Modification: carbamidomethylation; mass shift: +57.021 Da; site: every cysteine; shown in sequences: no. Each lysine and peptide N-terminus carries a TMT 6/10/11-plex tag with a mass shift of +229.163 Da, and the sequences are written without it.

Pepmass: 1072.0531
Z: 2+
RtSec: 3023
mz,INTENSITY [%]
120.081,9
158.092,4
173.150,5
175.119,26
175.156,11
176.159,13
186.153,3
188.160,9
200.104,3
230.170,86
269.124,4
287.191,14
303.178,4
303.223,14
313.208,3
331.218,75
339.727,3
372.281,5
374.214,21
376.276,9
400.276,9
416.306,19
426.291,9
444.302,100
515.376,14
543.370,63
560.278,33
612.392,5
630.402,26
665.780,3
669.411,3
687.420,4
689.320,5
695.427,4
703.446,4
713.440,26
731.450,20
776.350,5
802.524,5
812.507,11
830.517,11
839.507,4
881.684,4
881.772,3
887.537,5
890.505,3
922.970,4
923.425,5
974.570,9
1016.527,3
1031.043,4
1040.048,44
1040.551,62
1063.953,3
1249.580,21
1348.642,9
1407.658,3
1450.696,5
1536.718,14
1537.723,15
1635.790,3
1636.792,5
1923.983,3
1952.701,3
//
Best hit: TLVSTVGSM(ox)VFSEGEAQR
Confidence in the match: 0.99
Calculated monoisotopic mass: 2142.0830 Da
Bonds covered: 15 of 17
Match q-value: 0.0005
Species: Mus musculus
Stretches of unproven order: M9-V10, G14-E15
Ions assigned: y1 +R at 175.119, y2 +Q at 303.178, y3 +A at 374.214, y5 +GE at 560.278, y6 +E at 689.320, y7 +S at 776.350, y8 +F at 923.425, b1 +T at 331.218, b2 +L at 444.302, b3 +V at 543.370, b4 +S at 630.402, b5 +T at 731.450, b6 +V at 830.517, b7 +G at 887.537, b8 +S at 974.570, y1-NH3 at 158.092, y12-CH4SO at 1249.580, y13-CH4SO at 1348.642, y15-CH4SO at 1536.718, y16-CH4SO at 1635.790, b2-H2O at 426.291, b4-H2O at 612.392, b5-H2O at 713.440, b6-H2O at 812.507, a1 at 303.223, a2 at 416.306, a3 at 515.376, a6 at 802.524, prec-CH4SO^2 at 1040.048, internal AQ at 200.104, imm. F at 120.081, tag ion at 230.170, prec-CH4SO^2+i at 1040.551, y15-CH4SO+i at 1537.723, y16-CH4SO+i at 1636.792

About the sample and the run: Sample from Mus musculus. Conditions of this sample: strain: C57BL/6 background; material: tibialis anterior muscle; health: mixed: healthy and Duchenne muscular dystrophy models; multiplexed genotypes: wild type, mdx, mdx52 (3 mice each); fraction: IEF fraction 52. Peptides were produced with trypsin as the protease. Which instrument and fragmentation? Q Exactive and HCD.